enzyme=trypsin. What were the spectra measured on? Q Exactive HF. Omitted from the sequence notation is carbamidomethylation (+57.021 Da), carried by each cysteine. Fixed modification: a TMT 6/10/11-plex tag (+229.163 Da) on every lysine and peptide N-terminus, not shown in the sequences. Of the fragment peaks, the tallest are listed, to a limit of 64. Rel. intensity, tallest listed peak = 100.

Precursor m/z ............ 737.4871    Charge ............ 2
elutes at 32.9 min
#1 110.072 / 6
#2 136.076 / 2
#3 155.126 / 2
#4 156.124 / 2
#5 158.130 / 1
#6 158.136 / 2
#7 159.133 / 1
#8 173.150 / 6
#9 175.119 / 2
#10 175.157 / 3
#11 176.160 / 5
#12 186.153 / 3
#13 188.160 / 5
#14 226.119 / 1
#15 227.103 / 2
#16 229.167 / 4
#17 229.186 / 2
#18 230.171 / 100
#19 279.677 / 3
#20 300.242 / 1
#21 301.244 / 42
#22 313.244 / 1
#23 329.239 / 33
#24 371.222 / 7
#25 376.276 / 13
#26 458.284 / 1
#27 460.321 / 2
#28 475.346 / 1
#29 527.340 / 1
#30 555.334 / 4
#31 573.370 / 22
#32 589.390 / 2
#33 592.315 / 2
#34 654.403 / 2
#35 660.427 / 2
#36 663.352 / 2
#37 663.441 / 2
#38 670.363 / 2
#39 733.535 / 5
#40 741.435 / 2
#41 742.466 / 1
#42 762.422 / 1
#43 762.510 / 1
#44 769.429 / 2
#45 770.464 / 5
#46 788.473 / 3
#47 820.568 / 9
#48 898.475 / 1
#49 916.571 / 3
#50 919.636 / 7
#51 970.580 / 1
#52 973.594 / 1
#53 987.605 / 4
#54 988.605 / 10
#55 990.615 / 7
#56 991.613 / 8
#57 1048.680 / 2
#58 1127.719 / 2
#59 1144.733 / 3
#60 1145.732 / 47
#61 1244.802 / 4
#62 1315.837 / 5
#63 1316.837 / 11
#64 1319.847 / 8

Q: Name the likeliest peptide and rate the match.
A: VPEVSKK
Match probability: 99%

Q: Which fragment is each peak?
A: 227.103: PE internal | 230.171: tag ion | 301.244: a1 | 329.239: b1 | 376.276: y1 | 460.321: y4++ | 527.340: a3 | 555.334: b3 | 573.370: y6++ | 654.403: b4 | 733.535: y2 | 741.435: b5 | 770.464: PEVSK internal | 820.568: y3 | 919.636: y4 | 1048.680: y5 | 1127.719: y6-H2O | 1145.732: y6